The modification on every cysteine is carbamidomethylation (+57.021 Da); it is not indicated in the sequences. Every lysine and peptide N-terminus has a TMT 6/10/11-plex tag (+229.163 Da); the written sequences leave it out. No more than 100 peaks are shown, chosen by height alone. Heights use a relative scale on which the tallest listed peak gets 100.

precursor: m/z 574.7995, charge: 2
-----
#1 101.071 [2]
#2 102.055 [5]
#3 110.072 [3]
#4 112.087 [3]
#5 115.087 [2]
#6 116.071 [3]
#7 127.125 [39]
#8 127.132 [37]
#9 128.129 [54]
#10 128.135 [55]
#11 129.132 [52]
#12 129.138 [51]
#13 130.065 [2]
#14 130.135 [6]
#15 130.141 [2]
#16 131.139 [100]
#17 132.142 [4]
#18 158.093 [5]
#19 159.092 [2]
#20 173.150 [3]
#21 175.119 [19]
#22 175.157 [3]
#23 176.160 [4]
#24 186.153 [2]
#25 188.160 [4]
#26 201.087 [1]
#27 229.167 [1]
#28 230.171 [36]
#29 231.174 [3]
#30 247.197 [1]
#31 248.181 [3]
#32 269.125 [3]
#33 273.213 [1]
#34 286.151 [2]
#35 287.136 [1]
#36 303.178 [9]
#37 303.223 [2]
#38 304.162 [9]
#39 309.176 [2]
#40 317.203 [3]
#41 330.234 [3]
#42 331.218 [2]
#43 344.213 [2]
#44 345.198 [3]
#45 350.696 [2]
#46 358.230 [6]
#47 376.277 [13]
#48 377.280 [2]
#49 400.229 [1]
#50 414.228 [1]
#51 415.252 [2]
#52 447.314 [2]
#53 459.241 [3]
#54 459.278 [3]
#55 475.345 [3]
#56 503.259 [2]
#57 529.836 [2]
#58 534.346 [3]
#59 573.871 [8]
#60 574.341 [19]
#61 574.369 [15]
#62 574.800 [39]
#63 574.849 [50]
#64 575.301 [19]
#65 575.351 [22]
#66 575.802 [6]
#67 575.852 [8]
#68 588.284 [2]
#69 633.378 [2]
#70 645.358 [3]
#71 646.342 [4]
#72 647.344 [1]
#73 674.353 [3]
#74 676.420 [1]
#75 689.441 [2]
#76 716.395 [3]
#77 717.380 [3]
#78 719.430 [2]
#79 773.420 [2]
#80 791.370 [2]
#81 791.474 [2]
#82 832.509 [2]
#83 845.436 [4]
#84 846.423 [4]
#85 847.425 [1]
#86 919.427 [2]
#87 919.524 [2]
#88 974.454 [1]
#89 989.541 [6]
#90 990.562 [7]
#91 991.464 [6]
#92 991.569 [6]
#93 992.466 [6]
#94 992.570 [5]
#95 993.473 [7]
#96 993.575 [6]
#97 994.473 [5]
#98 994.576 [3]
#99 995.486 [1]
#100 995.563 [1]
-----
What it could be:
* TWEAEQR, probability 98%
Modified residues: only the fixed ones
Taxon: Oreochromis niloticus
Observed mass: 1147.584 Da
Order not fixed by the main ion series: W2-E3
Fragment ions: 101.07 imm. Q; 102.06 imm. E; 112.09 imm. R-NH3; 127.13 tag reporter; 127.13 tag reporter; 128.13 tag reporter; 128.14 tag reporter; 129.13 tag reporter; 129.14 tag reporter; 130.14 tag reporter; 130.14 tag reporter; 131.14 tag reporter; 132.14 tag reporter M+1; 158.09 y1-NH3; 159.09 imm. W; 175.12 y1; 230.17 cleaved tag; 231.17 cleaved tag M+1; 286.15 y2-NH3; 303.18 y2; 303.22 a1; 331.22 b1; 503.26 y4; 574.80 precursor(2+); 575.30 precursor(2+) M+1; 575.80 precursor(2+) M+2; 646.34 b3; 647.34 b3 M+1; 717.38 b4; 846.42 b5; 847.43 b5 M+1

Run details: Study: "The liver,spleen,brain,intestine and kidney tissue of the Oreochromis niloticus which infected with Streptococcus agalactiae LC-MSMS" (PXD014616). The sample originates from Oreochromis niloticus niloticus. Sample conditions: fraction: 5. Proteolysis: trypsin. Fragmentation: HCD; instrument: Q Exactive.